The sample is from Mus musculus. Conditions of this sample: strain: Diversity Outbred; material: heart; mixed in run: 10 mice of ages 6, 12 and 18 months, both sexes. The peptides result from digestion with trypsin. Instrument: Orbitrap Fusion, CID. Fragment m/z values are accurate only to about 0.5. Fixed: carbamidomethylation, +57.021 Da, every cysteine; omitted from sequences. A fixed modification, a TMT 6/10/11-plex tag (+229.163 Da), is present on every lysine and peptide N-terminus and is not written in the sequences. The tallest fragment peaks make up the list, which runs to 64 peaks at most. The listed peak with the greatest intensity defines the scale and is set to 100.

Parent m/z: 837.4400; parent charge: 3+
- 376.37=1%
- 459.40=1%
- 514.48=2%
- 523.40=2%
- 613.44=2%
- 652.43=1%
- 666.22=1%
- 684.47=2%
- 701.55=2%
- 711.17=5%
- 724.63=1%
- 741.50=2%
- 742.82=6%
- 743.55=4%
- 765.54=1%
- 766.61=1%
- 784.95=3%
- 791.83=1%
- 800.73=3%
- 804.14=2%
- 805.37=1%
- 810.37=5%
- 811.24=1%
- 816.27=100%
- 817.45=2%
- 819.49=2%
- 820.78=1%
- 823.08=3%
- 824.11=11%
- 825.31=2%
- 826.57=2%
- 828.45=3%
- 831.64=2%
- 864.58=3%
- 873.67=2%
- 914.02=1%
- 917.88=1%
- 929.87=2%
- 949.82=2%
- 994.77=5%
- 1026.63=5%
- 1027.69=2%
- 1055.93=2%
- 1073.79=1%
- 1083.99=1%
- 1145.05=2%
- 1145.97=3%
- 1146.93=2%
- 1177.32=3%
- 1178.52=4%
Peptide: unidentified